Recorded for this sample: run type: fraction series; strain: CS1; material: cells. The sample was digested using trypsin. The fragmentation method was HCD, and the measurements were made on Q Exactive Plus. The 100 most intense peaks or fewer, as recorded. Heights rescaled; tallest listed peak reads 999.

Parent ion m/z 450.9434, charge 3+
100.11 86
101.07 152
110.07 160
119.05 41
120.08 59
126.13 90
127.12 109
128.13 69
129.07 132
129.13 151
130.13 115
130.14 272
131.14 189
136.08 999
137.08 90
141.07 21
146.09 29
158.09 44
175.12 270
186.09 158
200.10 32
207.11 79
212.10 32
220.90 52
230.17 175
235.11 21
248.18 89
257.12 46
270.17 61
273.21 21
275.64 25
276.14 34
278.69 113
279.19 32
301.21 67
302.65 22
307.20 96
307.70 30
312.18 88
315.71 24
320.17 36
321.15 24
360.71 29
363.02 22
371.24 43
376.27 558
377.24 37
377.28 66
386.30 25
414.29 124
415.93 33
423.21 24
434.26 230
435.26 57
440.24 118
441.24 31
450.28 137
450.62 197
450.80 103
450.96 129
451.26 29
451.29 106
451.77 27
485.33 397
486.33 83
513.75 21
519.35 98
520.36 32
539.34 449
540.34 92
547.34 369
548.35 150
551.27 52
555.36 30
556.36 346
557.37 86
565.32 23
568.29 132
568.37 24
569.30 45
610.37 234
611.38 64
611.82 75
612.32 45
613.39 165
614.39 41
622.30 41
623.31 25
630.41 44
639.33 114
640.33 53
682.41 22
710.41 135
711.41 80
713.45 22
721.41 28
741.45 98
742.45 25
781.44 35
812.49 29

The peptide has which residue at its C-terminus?
Lysine [K].

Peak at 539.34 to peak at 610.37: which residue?
Difference 71.03, in line with alanine (A) (residue mass 71.04).

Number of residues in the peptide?
It contains 9 residues.

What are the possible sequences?
[TMT6plex]-AIAAGQAYK[TMT6plex] (prob. 0.99)

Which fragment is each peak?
[(376.27, "y1 +K[TMT6plex]"), (539.34, "y2 +Y"), (270.17, "y2++"), (610.37, "y3 +A"), (301.21, "b1 +[TMT6plex]-A"), (414.29, "b2 +I"), (485.33, "b3 +A"), (556.36, "b4 +A"), (613.39, "b5 +G"), (741.45, "b6 +Q"), (812.49, "b7 +A"), (721.41, "y4-NH3"), (273.21, "a1"), (386.30, "a2"), (713.45, "a6"), (129.07, "int(AG)"), (158.09, "int(GQ-CO)"), (186.09, "int(GQ)"), (200.10, "int(QA)"), (207.11, "int(AY-CO)"), (235.11, "int(AY)"), (257.12, "int(AGQ)"), (101.07, "imm. Q"), (136.08, "imm. Y"), (230.17, "intact tag"), (126.13, "tag reporter"), (127.12, "tag reporter"), (128.13, "tag reporter"), (129.13, "tag reporter"), (130.13, "tag reporter"), (130.14, "tag reporter"), (131.14, "tag reporter"), (137.08, "imm. Y isotope"), (377.28, "y1 isotope"), (486.33, "b3 isotope"), (540.34, "y2 isotope"), (557.37, "b4 isotope"), (611.38, "y3 isotope"), (614.39, "b5 isotope"), (742.45, "b6 isotope")]